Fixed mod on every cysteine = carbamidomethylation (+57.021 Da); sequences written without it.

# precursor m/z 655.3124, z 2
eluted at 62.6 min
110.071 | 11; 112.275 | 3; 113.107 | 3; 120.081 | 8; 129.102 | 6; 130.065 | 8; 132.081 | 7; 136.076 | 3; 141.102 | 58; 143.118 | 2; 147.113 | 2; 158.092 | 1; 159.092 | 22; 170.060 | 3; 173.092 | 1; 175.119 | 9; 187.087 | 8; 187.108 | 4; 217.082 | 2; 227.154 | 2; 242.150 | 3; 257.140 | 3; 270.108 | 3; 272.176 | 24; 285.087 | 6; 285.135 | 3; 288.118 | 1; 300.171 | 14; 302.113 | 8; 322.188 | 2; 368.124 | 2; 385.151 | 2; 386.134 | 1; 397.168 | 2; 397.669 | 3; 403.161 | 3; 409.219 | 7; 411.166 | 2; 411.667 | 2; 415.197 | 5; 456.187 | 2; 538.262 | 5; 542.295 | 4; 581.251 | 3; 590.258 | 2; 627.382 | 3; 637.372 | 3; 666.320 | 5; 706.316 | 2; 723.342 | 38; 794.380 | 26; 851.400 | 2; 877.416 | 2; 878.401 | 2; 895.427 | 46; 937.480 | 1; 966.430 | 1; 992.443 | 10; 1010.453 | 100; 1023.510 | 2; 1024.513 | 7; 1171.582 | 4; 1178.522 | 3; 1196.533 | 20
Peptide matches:
1) IWDTAGQESFR: 0.99
Mods: none; Chemical formula: C58H84N16O19; Theoretical neutral mass: 1308.6099 Da; Mass error: +0.3 ppm; Intensity explained: 68%; Bond coverage: 10 of 10; Termini: one end was not made by the enzyme
Fragment annotation:
120.081 → imm F
158.092 → y1-NH3+
159.092 → imm W
173.092 → internal-TA
175.119 → y1+
217.082 → internal-DT
270.108 → internal-DTA-H2O
272.176 → a2+
288.118 → internal-DTA
300.171 → b2+
302.113 → internal-WD
322.188 → y2+
385.151 → internal-WDT-H2O
403.161 → internal-WDT
409.219 → y3+
415.197 → b3+
538.262 → y4+
590.258 → y10-NH3++
666.320 → y5+
706.316 → y6-NH3+
723.342 → y6+
794.380 → y7+
877.416 → y8-H2O+
878.401 → y8-NH3+
895.427 → y8+
992.443 → y9-H2O+
1010.453 → y9+
1178.522 → y10-H2O+
1196.533 → y10+

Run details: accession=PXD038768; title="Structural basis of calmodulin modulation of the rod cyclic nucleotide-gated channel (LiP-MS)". This one is from Bos taurus. Recorded for this sample: material: rod outer segment membranes. Proteolytic enzyme: trypsin. Spectra were recorded on Orbitrap Exploris 480 using HCD fragmentation.